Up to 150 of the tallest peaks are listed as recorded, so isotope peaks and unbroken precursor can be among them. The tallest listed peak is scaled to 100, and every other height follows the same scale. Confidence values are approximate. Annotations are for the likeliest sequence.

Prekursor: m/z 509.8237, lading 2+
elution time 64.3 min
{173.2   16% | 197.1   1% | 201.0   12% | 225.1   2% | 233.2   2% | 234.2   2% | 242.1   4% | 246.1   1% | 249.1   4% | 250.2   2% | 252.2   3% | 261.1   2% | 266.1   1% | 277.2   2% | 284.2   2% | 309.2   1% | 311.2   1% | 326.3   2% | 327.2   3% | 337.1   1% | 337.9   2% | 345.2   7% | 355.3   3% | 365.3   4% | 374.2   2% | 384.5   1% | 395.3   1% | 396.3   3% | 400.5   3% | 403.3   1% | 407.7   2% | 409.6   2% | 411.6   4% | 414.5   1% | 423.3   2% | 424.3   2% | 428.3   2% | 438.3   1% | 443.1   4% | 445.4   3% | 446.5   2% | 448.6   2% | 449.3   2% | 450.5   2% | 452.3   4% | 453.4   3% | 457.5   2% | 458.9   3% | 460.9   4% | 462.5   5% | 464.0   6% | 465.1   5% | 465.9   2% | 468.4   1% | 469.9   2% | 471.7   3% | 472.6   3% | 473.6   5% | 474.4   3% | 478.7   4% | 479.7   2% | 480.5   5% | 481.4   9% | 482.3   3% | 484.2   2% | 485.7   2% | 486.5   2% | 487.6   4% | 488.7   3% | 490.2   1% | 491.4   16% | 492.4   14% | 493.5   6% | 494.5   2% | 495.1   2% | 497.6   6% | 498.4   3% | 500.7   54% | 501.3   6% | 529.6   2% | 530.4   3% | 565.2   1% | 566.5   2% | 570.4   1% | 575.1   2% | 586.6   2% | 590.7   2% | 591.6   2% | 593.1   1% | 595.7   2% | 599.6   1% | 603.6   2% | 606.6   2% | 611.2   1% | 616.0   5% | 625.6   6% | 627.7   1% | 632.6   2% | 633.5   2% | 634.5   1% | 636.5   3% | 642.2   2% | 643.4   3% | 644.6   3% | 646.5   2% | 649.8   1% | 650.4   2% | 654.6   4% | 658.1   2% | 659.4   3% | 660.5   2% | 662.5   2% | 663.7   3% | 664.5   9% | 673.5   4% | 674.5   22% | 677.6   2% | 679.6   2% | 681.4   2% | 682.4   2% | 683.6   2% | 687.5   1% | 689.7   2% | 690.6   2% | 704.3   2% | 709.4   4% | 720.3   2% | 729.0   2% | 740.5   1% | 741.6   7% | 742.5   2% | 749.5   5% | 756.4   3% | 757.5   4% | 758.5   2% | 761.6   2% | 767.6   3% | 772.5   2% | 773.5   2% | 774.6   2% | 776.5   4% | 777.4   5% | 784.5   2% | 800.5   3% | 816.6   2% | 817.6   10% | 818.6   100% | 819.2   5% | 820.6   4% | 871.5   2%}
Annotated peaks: 252.2 y2 +PK(+8.01) | 365.3 y3 +L | 674.5 y6 +PLV | 761.6 y7 +S | 818.6 y8 +G | 201.0 b2 +TV | 345.2 b4 +GS | 767.6 b8 | 327.2 b4-H2O | 424.3 b5-H2O | 749.5 b8-H2O | 173.2 a2 | 500.7 prec-H2O 2+
Candidate peptides:
- TVGSPLVLPK(+8.01) 0.99
Mods: a heavy SILAC label on K10 | Theoretical neutral mass: 1017.6314 Da | Mass error: +1.4 ppm | Bond coverage: 5 of 9 | Protein match: NAD kinase (nadK, A6QFL7) | Location: 195-204 | Protein's organism: Staphylococcus aureus | Observed mass: 1017.633 Da | Order not fixed by the main ion series: T1-V2, P5-V7, P9-K10

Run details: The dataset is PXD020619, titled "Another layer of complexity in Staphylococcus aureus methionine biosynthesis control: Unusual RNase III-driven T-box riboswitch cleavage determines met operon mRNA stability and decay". The biological source of the sample is Staphylococcus aureus subsp. aureus str. Newman. Digestion protease: trypsin. Ions fragmented via CID. Low-resolution MS/MS; allow 0.5 m/z on fragment masses.